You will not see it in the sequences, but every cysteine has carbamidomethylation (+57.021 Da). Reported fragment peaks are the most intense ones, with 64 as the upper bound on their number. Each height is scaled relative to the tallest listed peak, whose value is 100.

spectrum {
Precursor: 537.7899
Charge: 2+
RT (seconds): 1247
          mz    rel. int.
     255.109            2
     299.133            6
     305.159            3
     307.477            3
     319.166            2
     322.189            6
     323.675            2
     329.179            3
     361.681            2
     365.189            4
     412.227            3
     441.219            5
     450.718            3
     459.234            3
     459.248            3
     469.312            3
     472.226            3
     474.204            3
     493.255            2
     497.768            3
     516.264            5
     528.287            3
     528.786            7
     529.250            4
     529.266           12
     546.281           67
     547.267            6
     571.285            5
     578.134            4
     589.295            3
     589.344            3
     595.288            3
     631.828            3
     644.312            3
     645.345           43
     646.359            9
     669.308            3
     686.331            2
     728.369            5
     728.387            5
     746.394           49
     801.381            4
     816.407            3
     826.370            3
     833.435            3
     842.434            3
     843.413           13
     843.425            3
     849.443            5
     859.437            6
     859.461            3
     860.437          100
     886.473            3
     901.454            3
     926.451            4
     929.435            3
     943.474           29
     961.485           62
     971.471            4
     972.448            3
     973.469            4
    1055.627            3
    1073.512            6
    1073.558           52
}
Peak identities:
| m/z | ion |
|---|---|
| 322.189 | y2 +FR |
| 459.248 | y3 +H |
| 546.281 | y4 +S |
| 645.345 | y5 +V |
| 746.394 | y6 +T |
| 860.437 | y7 +N |
| 961.485 | y8 +T |
| 329.179 | b3 +ITN |
| 305.159 | y2-NH3 |
| 529.250 | y4-NH3 |
| 728.387 | y6-H2O |
| 365.189 | y6-NH3^2 |
| 842.434 | y7-H2O |
| 843.413 | y7-NH3 |
| 943.474 | y8-H2O |
| 412.227 | b4-H2O |
| 528.786 | prec-H2O^2 |
| 529.266 | prec-NH3^2 |
Peptide call: ITNTVSHFR
Reliability: 0.99
PTMs: none
Elemental formula: C47H75N15O14
Bond coverage: 7 of 8
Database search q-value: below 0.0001
Precursor neutral mass: 1073.565 Da
Residues the ladder does not order: F8-R9

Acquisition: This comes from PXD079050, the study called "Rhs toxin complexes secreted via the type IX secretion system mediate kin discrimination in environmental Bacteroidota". Taxonomy: Chryseobacterium nematophagum. Sample details: material: culture supernatant (secreted proteins); time: overnight culture; extract: TCA precipitation. The enzyme used for digestion was trypsin. Acquisition instrument: timsTOF HT.